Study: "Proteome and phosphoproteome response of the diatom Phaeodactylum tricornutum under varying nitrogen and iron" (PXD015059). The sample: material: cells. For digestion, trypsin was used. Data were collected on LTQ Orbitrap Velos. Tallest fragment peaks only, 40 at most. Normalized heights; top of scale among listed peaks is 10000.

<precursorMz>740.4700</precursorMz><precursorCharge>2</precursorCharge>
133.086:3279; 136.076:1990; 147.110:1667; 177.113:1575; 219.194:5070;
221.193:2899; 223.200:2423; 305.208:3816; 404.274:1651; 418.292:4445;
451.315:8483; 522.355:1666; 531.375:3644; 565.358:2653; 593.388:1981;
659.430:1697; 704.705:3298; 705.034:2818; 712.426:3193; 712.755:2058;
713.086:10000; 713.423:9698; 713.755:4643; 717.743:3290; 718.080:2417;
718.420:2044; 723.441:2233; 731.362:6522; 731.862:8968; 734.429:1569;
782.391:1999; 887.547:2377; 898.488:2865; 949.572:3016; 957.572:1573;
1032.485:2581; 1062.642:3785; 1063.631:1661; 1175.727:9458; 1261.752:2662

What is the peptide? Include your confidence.
(+304.21)-LIQEVAAK(+304.21) (0.99)

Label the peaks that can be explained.
y1 +K(+304.21) (451.315); y2 +A (522.355); y3 +A (593.388); y6 +QEV (949.572); y7 +I (1062.642); b1 +(+304.21)-L (418.292); b2 +I (531.375); b3 +Q (659.430); b5 +EV (887.547); tag ion (305.208)

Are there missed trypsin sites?
Missed cleavages: none.

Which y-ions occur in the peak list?
y1, y2, y3, y6 and y7.

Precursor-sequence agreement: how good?
m/z calculated: 740.4714. Resulting error: -1.9 ppm.